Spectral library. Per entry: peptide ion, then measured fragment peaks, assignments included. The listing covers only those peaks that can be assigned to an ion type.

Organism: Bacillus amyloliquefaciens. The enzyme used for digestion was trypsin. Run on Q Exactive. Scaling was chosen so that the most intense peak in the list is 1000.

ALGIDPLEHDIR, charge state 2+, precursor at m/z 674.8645
x=110.071 y=94 (imm(H));
x=143.118 y=305 (internal LG-CO);
x=157.134 y=503 (a2);
x=171.113 y=94 (internal LG);
x=175.119 y=225 (y1);
x=185.129 y=349 (b2);
x=242.150 y=319 (b3);
x=286.140 y=173 (internal GID);
x=288.202 y=576 (y2);
x=440.236 y=195 (y7 2+);
x=540.286 y=94 (y4);
x=669.332 y=96 (y5);
x=879.469 y=1000 (y7);
x=994.494 y=351 (y8);
x=1164.597 y=184 (y10)
Probability correct: 99%

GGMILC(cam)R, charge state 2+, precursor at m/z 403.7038
x=104.053 y=1000 (imm(M));
x=133.044 y=93 (imm(C(cam)));
x=175.118 y=172 (y1);
x=318.123 y=112 (y2-NH3);
x=335.151 y=82 (y2);
x=448.234 y=833 (y3);
x=561.318 y=493 (y4)
Probability correct: 99%

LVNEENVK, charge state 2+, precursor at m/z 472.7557
x=102.055 y=25 (imm(E));
x=129.102 y=168 (y1-H2O);
x=130.086 y=106 (y1-NH3);
x=147.113 y=212 (y1);
x=185.165 y=1000 (a2);
x=186.123 y=33 (internal VN-CO);
x=213.160 y=321 (b2);
x=214.119 y=44 (internal VN);
x=216.098 y=36 (internal NE-CO);
x=226.082 y=44 (internal NE-H2O);
x=244.093 y=185 (internal NE);
x=246.181 y=91 (y2);
x=343.161 y=37 (internal VNE);
x=343.199 y=38 (y3-NH3);
x=355.126 y=45 (internal NEE-H2O);
x=360.225 y=120 (y3);
x=373.134 y=129 (internal NEE);
x=487.179 y=160 (internal NEEN);
x=489.267 y=102 (y4);
x=600.299 y=11 (y5-H2O);
x=618.308 y=89 (y5);
x=714.339 y=10 (y6-H2O);
x=715.326 y=138 (y6-NH3);
x=732.352 y=735 (y6);
x=814.394 y=25 (y7-NH3);
x=831.421 y=198 (y7)
Probability correct: 99%